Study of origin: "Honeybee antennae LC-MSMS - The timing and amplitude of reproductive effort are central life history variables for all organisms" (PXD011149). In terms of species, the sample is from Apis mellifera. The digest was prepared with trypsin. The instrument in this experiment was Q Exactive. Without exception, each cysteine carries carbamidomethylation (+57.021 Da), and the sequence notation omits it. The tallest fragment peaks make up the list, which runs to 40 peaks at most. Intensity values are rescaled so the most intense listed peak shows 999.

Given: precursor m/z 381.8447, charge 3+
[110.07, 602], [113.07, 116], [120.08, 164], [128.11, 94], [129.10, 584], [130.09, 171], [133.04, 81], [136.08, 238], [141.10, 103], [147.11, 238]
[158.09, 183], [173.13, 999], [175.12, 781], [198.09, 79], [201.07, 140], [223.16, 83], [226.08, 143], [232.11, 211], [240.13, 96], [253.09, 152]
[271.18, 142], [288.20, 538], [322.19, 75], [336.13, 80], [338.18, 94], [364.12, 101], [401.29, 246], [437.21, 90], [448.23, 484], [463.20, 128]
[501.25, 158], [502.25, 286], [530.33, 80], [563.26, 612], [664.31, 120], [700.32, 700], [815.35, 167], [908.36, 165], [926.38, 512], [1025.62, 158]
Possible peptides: {"SLQDHDCIR": 0.99}
PTMs: only the fixed ones
Formula: C45H74N16O17S
Precursor error: -1.4 ppm
Matched intensity: 60%
Bond coverage: 6 of 8
From protein: Vitellogenin (Vg, Q868N5)
Position in protein: 1644-1652
Observed mass: 1142.512 Da
Residues the ladder does not order: S1-Q3
Peak assignments: immonium H 110.07, immonium C(cam) 133.04, y1-NH3 158.09, a2 173.13, y1 175.12, internal DH 253.09, y2-NH3 271.18, y2 288.20, y3 448.23, y7-H2O 2+ 463.20, y4 563.26, y5 700.32, y6 815.35, y7-NH3 926.38